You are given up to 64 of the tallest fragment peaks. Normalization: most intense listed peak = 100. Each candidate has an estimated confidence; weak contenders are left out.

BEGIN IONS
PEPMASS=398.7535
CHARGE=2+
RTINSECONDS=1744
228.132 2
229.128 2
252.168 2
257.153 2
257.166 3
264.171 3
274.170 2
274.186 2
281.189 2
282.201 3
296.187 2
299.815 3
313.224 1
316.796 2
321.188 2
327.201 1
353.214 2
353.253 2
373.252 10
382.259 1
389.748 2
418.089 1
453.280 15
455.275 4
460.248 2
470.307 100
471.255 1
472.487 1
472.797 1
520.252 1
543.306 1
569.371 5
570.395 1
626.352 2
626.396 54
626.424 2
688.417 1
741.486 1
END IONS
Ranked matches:
1. LNVVPVR - possible
2. LNVPVVR - unlikely
Assigned peaks, taking the likeliest candidate:
b2: 228.132
y2: 274.186
b3: 327.201
p-H2O^2+: 389.748
y4-NH3: 453.280
y4: 470.307
y5: 569.371

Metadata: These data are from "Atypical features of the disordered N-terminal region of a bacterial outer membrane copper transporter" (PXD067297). The sample was taken from Caulobacter vibrioides NA1000. The sample: strain: NA1000; medium: PYE. Proteins were subjected to digestion with trypsin. The instrument used was timsTOF Pro.